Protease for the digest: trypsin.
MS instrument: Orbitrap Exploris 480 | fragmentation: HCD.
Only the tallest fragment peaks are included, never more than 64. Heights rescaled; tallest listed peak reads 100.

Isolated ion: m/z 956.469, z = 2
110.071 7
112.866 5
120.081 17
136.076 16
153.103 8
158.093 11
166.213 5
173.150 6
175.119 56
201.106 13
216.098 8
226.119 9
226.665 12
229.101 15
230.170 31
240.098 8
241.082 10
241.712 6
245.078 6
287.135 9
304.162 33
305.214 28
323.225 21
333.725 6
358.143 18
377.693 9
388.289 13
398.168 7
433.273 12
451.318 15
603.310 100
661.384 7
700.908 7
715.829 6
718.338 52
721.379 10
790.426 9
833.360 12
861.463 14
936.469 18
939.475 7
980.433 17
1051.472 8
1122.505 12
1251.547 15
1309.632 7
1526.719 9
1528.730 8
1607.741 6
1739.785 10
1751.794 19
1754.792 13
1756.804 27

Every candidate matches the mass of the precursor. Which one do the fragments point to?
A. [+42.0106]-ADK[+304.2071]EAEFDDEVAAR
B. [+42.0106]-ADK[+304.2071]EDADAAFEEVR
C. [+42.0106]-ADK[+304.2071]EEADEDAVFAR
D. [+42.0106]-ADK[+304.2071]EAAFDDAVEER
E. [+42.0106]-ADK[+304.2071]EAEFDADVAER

The answer is D, [+42.0106]-ADK[+304.2071]EAAFDDAVEER. The b and y ion matches total 7 for A, 5 for B, 5 for C, 13 for D and 8 for E.

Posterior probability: 0.99
Assigned peaks:
120.08: immonium F
158.09: y1-NH3
175.12: y1
287.14: y2-NH3
304.16: y2
305.21: cleaved tag
603.31: y5
661.38: b3
718.34: y6
790.43: b4
833.36: y7
861.46: b5
980.43: y8
1051.47: y9
1122.51: y10
1251.55: y11
1309.63: b9